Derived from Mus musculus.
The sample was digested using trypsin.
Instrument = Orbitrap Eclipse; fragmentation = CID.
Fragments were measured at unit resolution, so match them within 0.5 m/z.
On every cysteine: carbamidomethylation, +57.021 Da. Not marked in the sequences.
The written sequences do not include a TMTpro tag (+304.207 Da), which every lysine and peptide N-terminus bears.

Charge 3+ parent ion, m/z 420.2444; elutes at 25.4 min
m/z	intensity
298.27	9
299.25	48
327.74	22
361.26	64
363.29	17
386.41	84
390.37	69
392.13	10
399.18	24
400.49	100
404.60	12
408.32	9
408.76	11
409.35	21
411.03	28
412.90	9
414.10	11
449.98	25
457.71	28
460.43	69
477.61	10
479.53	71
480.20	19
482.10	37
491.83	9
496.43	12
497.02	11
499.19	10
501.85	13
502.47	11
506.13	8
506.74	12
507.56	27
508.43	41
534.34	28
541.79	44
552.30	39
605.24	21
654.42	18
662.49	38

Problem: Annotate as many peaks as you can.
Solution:
m/z 400.49: b6++
m/z 460.43: y4+
m/z 361.26: y3+
m/z 299.25: y5++
m/z 662.49: b5+
m/z 534.34: b3+
m/z 449.98: b7++
m/z 327.74: y6++
m/z 654.42: y6+
m/z 363.29: y7++

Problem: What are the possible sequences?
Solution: {"GTAAGHVVSR": "high"}

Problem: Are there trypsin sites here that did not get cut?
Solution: None present.

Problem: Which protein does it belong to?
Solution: Protocadherin gamma-C3 (Pcdhgc3, Q91XX1), residues 583 to 592.